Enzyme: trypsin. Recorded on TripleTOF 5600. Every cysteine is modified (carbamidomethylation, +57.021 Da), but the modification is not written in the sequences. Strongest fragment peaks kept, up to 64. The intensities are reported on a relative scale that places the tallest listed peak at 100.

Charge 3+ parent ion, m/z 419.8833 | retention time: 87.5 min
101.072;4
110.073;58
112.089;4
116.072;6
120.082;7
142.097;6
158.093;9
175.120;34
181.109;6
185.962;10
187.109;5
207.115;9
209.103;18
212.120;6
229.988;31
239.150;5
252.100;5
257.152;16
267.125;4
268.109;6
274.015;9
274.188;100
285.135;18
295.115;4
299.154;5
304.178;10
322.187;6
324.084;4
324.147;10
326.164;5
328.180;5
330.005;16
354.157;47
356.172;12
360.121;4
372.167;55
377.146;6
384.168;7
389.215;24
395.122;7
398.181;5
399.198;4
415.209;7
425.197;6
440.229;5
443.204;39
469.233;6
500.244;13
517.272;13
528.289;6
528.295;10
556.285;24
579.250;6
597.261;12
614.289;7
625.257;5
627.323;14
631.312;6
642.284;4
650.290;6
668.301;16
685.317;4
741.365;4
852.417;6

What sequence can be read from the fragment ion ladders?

The precursor is at m/z 419.8833, its charge is 3+, and its neutral mass is 1256.628 Da.

y series (read from the C-terminus; start 19.018, water plus a proton):
y1 175.120: +156.102 = R
y2 274.188: +99.068 = V
y3 389.215: +115.027 = D
y4 517.272: +128.057 = Q
y5 631.312: +114.040 = N
End of the y ladder to MH+: 626.32 = residues not identified by this step

b ladder, read from the N-terminal end, beginning with a proton (1.007):
b(n) 372.167: +371.160 = residues not identified by this step
b(n) 443.204: +71.037 = A
b(n) 556.285: +113.081 = L/I
b(n) 627.323: +71.038 = A
b(n) 741.365: +114.042 = N

These steps get as far as [371.160 Da]ALANQDVR, leaving the gaps open. L stands for leucine or isoleucine, which have the same mass.

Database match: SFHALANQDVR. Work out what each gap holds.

371.160 = SFH (calculated 371.159)
Total: 1256.626 Da calculated, 1256.628 Da from the precursor.

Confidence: high
Annotated peaks: {"175.120": "y(1)", "274.188": "y(2)", "389.215": "y(3)", "517.272": "y(4)", "631.312": "y(5)", "372.167": "b(3)", "443.204": "b(4)", "556.285": "b(5)", "627.323": "b(6)", "741.365": "b(7)", "158.093": "y(1)-NH3", "500.244": "y(4)-NH3", "614.289": "y(5)-NH3", "685.317": "y(6)-NH3", "354.157": "b(3)-H2O", "425.197": "b(4)-H2O", "207.115": "a(2)", "415.209": "a(4)", "528.295": "a(5)", "181.109": "int HA-CO", "209.103": "int HA", "285.135": "int FH", "322.187": "int HAL", "356.172": "int FHA", "101.072": "imm. Q", "110.073": "imm. H", "120.082": "imm. F"}